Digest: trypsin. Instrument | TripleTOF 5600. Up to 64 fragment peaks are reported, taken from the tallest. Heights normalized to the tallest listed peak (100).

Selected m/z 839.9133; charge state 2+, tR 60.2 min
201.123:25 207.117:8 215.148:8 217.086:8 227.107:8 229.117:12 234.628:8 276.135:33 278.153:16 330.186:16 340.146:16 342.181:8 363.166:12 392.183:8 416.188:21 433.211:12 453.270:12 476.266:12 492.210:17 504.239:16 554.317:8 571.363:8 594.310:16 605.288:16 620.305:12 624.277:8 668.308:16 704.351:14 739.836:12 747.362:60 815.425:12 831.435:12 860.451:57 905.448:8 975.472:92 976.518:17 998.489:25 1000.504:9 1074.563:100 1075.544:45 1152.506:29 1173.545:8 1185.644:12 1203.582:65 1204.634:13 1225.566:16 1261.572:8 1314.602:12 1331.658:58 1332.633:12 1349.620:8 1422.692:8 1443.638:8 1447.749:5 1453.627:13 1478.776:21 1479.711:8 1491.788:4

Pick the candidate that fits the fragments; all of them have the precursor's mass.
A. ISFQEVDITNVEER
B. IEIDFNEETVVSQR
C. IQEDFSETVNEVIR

The peptide is ISFQEVDITNVEER (A). Matched fragment ions of the b and y series: 10 for A, 0 for B and 0 for C.

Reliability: 0.99
Labelled peaks: 1074.563 = y9; 975.472 = y8; 1203.582 = y10; 747.362 = y6; 1331.658 = y11; 860.451 = y7; 276.135 = int(FQ); 201.123 = b2; 492.210 = int(SFQE); 330.186 = b3-H2O; 605.288 = b5; 704.351 = b6; 229.117 = int(EV); 363.166 = int(SFQ); 433.211 = y3; 1314.602 = y11-NH3